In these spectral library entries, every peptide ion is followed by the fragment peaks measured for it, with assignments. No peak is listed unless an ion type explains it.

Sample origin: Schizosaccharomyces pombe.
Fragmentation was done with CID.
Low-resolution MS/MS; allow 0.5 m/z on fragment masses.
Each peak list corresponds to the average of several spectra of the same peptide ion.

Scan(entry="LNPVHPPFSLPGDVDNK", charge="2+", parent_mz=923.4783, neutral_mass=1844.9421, data=[(475.20, 5, "y(4)"), (533.10, 7, "a(5)"), (561.10, 37, "b(5)"), (562.20, 7, "b(5) 13C"), (712.00, 19, "y(13)++"), (744.30, 24, "y(7)"), (745.30, 9, "y(7) 13C"), (809.90, 46, "y(15)++"), (857.40, 4, "y(8)"), (902.40, 3, "b(8)"), (944.20, 4, "y(9)"), (989.20, 3, "b(9)"), (1102.40, 29, "b(10)"), (1103.50, 12, "b(10) 13C"), (1188.40, 10, "y(11)"), (1189.40, 3, "y(11) 13C"), (1285.40, 100, "y(12)"), (1286.40, 61, "y(12) 13C"), (1371.50, 13, "b(13)"), (1372.60, 8, "b(13) 13C"), (1422.50, 13, "y(13)"), (1423.50, 10, "y(13) 13C"), (1585.60, 19, "b(15)"), (1586.50, 14, "b(15) 13C")])
Chance of being right: 99%

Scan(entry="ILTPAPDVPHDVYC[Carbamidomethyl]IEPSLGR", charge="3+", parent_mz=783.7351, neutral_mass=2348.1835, data=[(328.30, 10, "b(3)"), (407.40, 7, "b(4)-H2O"), (529.30, 14, "y(5)"), (658.40, 7, "y(6)"), (675.00, 25, "y(18)+++"), (702.60, 94, "y(19)-H2O+++"), (708.30, 35, "b(7)"), (821.40, 25, "y(14)++"), (927.80, 30, "y(16)++"), (931.60, 6, "y(8)"), (959.70, 4, "b(17)++"), (963.30, 34, "y(17)++"), (1011.80, 100, "y(18)++"), (1094.60, 11, "y(9)")])
Chance of being right: 99%